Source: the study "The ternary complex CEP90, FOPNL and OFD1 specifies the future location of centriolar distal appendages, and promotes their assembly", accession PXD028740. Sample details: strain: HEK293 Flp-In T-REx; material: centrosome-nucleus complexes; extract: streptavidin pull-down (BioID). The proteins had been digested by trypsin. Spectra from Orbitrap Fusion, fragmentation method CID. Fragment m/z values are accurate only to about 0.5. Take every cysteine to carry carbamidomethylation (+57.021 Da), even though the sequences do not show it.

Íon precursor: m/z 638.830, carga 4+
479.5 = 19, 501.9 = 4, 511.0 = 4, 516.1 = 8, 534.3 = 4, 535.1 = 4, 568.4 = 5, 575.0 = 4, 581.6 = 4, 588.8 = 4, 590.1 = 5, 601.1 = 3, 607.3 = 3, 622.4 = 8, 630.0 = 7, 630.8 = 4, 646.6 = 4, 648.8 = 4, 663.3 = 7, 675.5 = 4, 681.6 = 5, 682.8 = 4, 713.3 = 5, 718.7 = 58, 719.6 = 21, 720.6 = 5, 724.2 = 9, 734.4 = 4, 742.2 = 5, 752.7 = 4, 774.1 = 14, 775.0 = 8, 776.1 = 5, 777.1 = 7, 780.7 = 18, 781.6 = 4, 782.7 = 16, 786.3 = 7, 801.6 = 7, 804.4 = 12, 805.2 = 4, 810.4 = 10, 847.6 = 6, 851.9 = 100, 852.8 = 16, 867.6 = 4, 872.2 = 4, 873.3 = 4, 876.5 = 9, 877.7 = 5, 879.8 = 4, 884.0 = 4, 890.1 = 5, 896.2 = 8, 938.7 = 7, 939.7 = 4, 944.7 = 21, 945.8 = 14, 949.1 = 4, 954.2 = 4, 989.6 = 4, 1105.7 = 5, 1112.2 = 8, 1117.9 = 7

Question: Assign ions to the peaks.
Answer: 938.7 y9, 718.7 y14(2+), 479.5 y14(3+), 782.7 y15(2+), 944.7 y19(2+), 780.7 y24(3+), 804.4 y25(3+), 568.4 b7, 876.5 b11, 989.6 b12, 877.7 b11 iso1, 939.7 y9 iso1

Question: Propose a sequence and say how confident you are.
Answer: AAAPAEGPPGGIQPEAAEPKPTAEAPK
Conf.: 99%

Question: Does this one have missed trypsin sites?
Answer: None were missed.

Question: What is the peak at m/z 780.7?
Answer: For m/z 780.7, the assignment is y24(3+): the last 24 residues (PAEGPPGGIQPEAAEPKPTAEAPK), charge 3+.

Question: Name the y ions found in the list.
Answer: y9, y14, y15, y19, y24 and y25.